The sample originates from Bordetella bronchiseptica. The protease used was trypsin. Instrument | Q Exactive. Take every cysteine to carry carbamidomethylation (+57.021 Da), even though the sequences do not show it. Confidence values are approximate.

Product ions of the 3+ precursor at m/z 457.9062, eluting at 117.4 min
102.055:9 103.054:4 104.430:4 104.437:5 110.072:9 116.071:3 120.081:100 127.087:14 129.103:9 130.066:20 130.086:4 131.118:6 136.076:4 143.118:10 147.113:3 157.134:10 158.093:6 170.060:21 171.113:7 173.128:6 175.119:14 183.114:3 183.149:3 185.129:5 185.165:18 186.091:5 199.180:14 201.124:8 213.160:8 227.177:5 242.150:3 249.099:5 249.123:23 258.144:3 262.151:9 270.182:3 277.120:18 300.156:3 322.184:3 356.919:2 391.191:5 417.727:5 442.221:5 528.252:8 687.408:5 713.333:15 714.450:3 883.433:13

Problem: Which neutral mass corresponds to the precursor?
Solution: The neutral mass is 1370.697 Da, from (m/z − 1.00728) × 3.

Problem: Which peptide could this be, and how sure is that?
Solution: {"FEVLGLGQHESR": "99%"}

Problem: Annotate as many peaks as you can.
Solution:
102.055  Imm-E
110.072  Imm-H
120.081  Imm-F
143.118  int(LG-CO)
158.093  y(1)-NH3
171.113  int(LG)
175.119  y(1)
185.165  int(VL-CO)
213.160  int(VL)
249.123  a(2)
262.151  y(2)
270.182  int(VLG)
277.120  b(2)
391.191  y(3)
442.221  y(8)^2
528.252  y(4)
713.333  y(6)
883.433  y(8)

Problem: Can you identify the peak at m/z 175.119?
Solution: Ion: y(1). m/z: 175.119. Corresponds to the last residue (R), charge 1+.